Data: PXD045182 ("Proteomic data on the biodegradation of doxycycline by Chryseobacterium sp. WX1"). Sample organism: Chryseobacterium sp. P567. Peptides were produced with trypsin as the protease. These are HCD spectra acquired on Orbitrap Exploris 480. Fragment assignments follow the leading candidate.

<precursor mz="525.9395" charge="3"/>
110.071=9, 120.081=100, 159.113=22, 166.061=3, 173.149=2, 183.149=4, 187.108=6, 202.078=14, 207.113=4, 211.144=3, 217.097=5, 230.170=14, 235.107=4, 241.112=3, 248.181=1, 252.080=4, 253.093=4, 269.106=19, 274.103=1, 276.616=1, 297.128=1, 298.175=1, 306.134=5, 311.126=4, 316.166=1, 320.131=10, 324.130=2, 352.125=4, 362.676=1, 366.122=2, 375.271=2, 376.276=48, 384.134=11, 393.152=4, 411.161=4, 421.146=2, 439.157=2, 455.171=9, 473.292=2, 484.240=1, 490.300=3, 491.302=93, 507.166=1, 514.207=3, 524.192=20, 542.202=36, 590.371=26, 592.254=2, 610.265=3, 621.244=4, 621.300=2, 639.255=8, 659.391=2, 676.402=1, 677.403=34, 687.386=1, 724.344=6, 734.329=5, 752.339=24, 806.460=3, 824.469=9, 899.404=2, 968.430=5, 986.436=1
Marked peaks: 376.28 (y1), 491.30 (y2), 590.37 (y3), 677.40 (y4), 824.47 (y5), 269.11 (b2), 384.13 (b3), 455.17 (b4), 542.20 (b5), 639.26 (b6), 320.13 (b6(2+)), 752.34 (b7), 899.40 (b8), 986.44 (b9), 473.29 (y2-H2O), 659.39 (y4-H2O), 806.46 (y5-H2O), 366.12 (b3-H2O), 524.19 (b5-H2O), 621.24 (b6-H2O), 311.13 (b6-H2O(2+)), 734.33 (b7-H2O), 968.43 (b9-H2O), 241.11 (a2), 514.21 (a5), 724.34 (a7), 159.11 (internal SV-CO), 183.15 (internal PL-CO), 187.11 (internal SV), 207.11 (internal FS-CO), 211.14 (internal PL), 217.10 (internal FS-H2O), 235.11 (internal FS), 253.09 (internal HD), 274.10 (internal DAS), 298.18 (internal SPL), 324.13 (internal HDA), 411.16 (internal HDAS), 110.07 (imm(H)), 120.08 (imm(F)), 230.17 (intact tag)
Candidate sequences:
* MHDASPLFSVDK[TMT6plex]	near certain
PTMs: a TMT 6/10/11-plex tag on K12; Elemental formula: C67[13C]4H111N16[15N]O21S; Monoisotopic mass: 1574.7966 Da; Cleavages seen: 10 of 11; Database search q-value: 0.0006